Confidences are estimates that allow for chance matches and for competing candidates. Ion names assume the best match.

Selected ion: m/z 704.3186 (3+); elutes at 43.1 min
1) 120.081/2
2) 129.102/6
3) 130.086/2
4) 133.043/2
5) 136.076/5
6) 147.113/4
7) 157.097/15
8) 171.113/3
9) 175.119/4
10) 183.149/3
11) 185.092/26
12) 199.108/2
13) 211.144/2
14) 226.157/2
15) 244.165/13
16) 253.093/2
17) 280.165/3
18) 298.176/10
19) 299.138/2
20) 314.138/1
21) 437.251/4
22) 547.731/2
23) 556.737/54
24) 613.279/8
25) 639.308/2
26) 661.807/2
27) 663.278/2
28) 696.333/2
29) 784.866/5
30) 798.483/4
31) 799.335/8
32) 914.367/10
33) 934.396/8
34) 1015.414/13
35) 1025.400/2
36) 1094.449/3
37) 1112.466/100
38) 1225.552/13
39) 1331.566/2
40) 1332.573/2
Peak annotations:
immonium F 120.081
y1-H2O 129.102
y1-NH3 130.086
immonium C(cam) 133.043
y1 147.113
y2-H2O 226.157
y2 244.165
y10²⁺ 639.308
y13²⁺ 784.866
b16²⁺ 934.396
b12 1331.566
b12+i 1332.573
Call: [Gln->pyro-Glu]-QASC[Carbamidomethyl]LGFSREPDFHHDPK
Estimated probability: 90%
PTMs: cyclisation to pyroglutamate on the N-terminus and carbamidomethylation on C4 | Molecular formula: C92H131N27O29S | Calculated mass: 2109.9327 Da | Mass error: +0.6 ppm | Bonds covered: 5 of 17 | From protein: Apolipoprotein M (LOC127358085, A0A8P4G5L4) | Protein positions: 182-199 | Organism: Dicentrarchus labrax | Residues whose order the peaks leave open: Q1-L5, G6-S8, R9-D12, F13-D16

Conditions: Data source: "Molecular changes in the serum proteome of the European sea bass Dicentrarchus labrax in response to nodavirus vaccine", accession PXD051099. The sample was sourced from Dicentrarchus labrax. The sample: material: blood serum. Digestion protease: trypsin. Source instrument: Orbitrap Exploris 480.